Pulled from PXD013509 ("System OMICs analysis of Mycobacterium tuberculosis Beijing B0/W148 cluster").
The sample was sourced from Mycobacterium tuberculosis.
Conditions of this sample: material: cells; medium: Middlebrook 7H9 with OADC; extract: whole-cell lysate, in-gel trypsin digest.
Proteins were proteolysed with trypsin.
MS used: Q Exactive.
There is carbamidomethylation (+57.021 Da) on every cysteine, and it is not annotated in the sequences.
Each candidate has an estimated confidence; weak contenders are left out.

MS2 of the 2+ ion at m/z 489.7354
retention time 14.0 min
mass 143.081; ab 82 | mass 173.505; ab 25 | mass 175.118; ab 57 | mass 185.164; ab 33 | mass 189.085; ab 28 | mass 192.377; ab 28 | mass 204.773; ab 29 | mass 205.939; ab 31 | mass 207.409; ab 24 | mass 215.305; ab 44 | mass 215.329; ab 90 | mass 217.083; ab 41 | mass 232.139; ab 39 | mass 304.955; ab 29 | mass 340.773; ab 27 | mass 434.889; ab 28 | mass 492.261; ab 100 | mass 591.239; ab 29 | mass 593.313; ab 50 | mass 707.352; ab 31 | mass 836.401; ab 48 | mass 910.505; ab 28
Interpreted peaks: 175.118 [y1 +R] | 232.139 [y2 +G] | 492.261 [y4 +PY] | 593.313 [y5 +T] | 707.352 [y6 +N] | 836.401 [y7 +E] | 143.081 [b2 +AA]
Proposed peptide: AAENTPYGR (very high, 99%)
Modified residues: none
Formula: C41H63N13O15
Calculated mass: 977.4567 Da
Bond coverage: 6 of 8
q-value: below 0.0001
Precursor neutral mass: 977.456 Da
Residues the ladder does not order: P6-Y7